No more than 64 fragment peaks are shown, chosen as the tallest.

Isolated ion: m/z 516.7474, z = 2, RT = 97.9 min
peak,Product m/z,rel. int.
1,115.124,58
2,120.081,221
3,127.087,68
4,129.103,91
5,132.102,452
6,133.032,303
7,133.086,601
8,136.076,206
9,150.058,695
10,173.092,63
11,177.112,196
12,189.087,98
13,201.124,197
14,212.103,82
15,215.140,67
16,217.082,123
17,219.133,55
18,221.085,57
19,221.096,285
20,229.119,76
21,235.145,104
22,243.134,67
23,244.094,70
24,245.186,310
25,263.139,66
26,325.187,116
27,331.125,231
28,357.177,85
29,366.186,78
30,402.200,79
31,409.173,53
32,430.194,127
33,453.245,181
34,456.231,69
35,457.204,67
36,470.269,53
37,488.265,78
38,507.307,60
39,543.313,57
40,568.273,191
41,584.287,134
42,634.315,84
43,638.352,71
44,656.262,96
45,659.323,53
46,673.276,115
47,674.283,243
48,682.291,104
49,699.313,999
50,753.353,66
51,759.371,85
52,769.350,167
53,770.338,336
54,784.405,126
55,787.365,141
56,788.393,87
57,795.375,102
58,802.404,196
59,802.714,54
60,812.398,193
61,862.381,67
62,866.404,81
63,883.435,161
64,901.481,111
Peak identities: y1 +M 150.06; y2 +A 221.10; b4 456.23; b5 +Q 584.29; b6 +D 699.31; b7 +I 812.40; b8 +A 883.44; y7-NH3 787.37; b6-NH3 682.29; b7-NH3 795.38; b8-NH3 866.40; a7 784.41; internal PNL 325.19; internal LQD 357.18; internal PNLQ 453.25; internal PNLQD 568.27
Shortlist:
- MPNLQDIAM (99%)
Mods: none
Elemental formula: C43H73N11O14S2
Monoisotopic mass: 1031.4780 Da
Precursor mass error: +2.2 ppm
Intensity explained: 37%
Cleavages seen: 5 of 8
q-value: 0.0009
Organism: Homo sapiens

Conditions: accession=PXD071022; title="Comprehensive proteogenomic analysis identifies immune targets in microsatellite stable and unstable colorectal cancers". The sample was prepared from Homo sapiens. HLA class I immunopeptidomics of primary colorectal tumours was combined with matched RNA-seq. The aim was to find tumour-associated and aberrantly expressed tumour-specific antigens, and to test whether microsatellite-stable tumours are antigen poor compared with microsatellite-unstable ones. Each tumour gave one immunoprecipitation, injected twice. Sample details: material: primary tumor tissue (large intestine); clinical group: colorectal adenocarcinoma; extract: HLA class I peptides (W6/32 immunoprecipitation). A protease was not used on the sample before the peptides were measured. Measurements were performed with Orbitrap Ascend as the instrument.